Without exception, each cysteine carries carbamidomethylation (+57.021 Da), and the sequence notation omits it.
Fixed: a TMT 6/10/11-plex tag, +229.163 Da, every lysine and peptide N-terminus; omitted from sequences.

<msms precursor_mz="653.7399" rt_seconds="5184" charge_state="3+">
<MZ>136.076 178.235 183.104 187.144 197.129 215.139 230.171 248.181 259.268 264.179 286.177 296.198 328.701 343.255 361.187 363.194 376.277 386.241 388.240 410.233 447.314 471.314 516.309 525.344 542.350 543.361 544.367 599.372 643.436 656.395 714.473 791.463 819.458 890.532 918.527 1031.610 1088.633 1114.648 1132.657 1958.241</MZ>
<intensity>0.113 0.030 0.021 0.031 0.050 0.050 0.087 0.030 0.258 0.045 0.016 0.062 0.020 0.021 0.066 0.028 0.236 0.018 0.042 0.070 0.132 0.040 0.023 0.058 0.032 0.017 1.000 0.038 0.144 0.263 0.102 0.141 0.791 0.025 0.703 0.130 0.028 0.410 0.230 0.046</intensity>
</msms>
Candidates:
  LQAGGYVLTIAVPAK (99%)
PTMs: only the fixed ones; Formula: C86[13C]8H157N19[15N]2O23; Monoisotopic mass: 1958.1970 Da; Error: +0.4 ppm; Cleavages seen: 14 of 14; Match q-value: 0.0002; Observed mass: 1958.198 Da
Marked peaks:
136.076  imm. Y
187.144  internal LT-CO
197.129  internal VP
215.139  internal LT
230.171  whole tag
286.177  internal TIA
343.255  b(1)
376.277  y(1)
447.314  y(2)
471.314  b(2)
542.350  b(3)
544.367  y(3)
599.372  b(4)
643.436  y(4)
656.395  b(5)
714.473  y(5)
791.463  a(6)
819.458  b(6)
890.532  a(7)
918.527  b(7)
1031.610  b(8)
1114.648  b(9)-H2O
1132.657  b(9)

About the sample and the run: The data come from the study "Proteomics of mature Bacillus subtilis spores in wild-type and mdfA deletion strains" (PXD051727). The specimen is from Bacillus subtilis PY79. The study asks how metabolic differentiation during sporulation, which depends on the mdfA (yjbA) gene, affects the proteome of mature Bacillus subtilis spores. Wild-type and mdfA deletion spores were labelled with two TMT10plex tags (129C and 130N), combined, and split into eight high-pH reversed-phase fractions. The peptides come from proteins digested with trypsin. MS used: Orbitrap Fusion.